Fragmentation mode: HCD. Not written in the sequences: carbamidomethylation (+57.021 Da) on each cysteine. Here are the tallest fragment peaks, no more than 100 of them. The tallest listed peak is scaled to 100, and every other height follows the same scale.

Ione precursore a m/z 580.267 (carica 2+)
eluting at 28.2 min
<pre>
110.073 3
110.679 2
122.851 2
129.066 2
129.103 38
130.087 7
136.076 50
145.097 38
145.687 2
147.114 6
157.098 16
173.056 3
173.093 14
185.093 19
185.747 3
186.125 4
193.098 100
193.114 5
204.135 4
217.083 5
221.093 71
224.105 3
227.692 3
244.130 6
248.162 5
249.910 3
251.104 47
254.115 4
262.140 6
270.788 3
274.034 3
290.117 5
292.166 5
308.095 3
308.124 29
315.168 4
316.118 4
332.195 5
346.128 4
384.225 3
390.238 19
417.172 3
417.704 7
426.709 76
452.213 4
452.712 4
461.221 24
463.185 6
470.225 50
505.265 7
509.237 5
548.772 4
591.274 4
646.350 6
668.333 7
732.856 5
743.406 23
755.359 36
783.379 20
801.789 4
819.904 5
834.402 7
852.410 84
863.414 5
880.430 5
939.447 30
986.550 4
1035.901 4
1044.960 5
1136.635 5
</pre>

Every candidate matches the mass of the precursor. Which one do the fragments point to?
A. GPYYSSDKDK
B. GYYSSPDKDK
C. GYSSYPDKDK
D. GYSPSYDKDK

Chosen: D (GYSPSYDKDK). Matched b and y ions stand at 4 for A, 7 for B, 10 for C and 12 for D.

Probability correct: 0.99
Marked peaks:
y1-H2O	129.103
y1-NH3	130.087
imm. Y	136.076
y1	147.114
internal SP-CO	157.098
internal SP	185.093
a2	193.098
b2	221.093
y2-H2O	244.130
internal YS	251.104
y2	262.140
b3-H2O	290.117
b3	308.124
y3	390.238
y7-H2O^2+	417.704
y7^2+	426.709
y8-H2O^2+	461.221
internal PSYD	463.185
y8^2+	470.225
y4	505.265
y5	668.333
y6	755.359
y7-H2O	834.402
y7	852.410
y8	939.447